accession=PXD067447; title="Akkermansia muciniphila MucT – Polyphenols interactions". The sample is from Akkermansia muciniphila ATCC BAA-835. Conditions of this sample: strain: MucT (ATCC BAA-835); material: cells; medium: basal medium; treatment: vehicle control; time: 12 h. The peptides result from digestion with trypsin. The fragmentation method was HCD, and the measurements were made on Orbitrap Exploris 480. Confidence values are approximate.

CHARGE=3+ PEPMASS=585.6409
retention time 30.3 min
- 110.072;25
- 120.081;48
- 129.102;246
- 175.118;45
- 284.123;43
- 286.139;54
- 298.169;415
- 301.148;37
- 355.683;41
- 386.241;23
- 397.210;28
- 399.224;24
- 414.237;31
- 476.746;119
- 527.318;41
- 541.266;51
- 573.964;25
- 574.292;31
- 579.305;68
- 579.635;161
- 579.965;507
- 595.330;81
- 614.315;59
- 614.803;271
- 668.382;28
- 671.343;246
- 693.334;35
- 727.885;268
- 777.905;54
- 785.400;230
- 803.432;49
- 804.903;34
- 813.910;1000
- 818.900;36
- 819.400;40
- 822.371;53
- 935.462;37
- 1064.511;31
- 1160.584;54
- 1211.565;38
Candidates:
- KGDLLFEIEDTRYR, 99%
Calculated mass: 1753.8999 Da | Precursor error: +0.6 ppm | Explained intensity: 86% | Bonds covered: 10 of 13 | Protein's organism: Akkermansia muciniphila | Neutral mass: 1753.901 Da | Stretches of unproven order: I8-E9, T11-Y13
Labelled peaks: 175.118: y1, 595.330: y4, 298.169: y4++, 355.683: y5++, 476.746: y7++, 541.266: y8++, 614.803: y9++, 671.343: y10++, 727.885: y11++, 785.400: y12++, 813.910: y13++, 301.148: b3, 414.237: b4, 527.318: b5, 803.432: b7, 1160.584: b10, 693.334: y5-NH3, 822.371: y6-NH3, 935.462: y7-NH3, 1211.565: y9-NH3, 804.903: y13-H2O++, 284.123: b3-NH3, 397.210: b4-NH3, 386.241: a4, 579.635: p-H2O+++, 579.965: p-NH3+++, 286.139: int. GDL, 399.224: int. GDLL, 120.081: imm. F